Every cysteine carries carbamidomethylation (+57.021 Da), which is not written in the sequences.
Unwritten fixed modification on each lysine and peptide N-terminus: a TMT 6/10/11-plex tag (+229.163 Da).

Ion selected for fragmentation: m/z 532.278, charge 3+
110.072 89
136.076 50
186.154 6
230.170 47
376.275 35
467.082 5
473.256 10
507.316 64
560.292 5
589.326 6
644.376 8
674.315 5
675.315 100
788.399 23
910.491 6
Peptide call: QDSDIYHMK
How sure: 99%
Also possible: none
Modified residues: only the fixed ones | Elemental formula: C64[13C]8H113N15[15N]2O21S | Calculated mass: 1593.8227 Da | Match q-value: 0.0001 | Measured neutral mass: 1593.812 Da | Order not fixed by the main ion series: Q1-D2
Peak annotations: {"110.072": "Imm-H", "136.076": "Imm-Y", "230.170": "intact tag", "376.275": "y1+", "473.256": "b2+", "507.316": "y2+", "560.292": "b3+", "644.376": "y3+", "675.315": "b4+", "788.399": "b5+"}

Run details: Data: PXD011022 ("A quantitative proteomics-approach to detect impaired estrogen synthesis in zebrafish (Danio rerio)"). In terms of species, the sample is from Danio rerio. Zebrafish were exposed for 21 days to the aromatase inhibitor fadrozole at 0, 0.1, 1 and 10 µg/L in a fish short-term reproduction assay to link aromatase inhibition with reproductive effects. Liver and gonad proteomes of each sex were quantified by TMT-6plex, with the dose groups and replicates pooled into one multiplexed run per tissue. Tissue homogenized in urea/thiourea/CHAPS/TEAB; TCEP reduction, iodoacetamide alkylation, overnight trypsin digestion; TMT-6plex labelling and pooling; nanoLC gradient 5–95% acetonitrile, data-dependent acquisition on Q Exactive. Experimental condition: material: liver; time: 21 days exposure. For digestion, trypsin was used. Spectrometer: Q Exactive.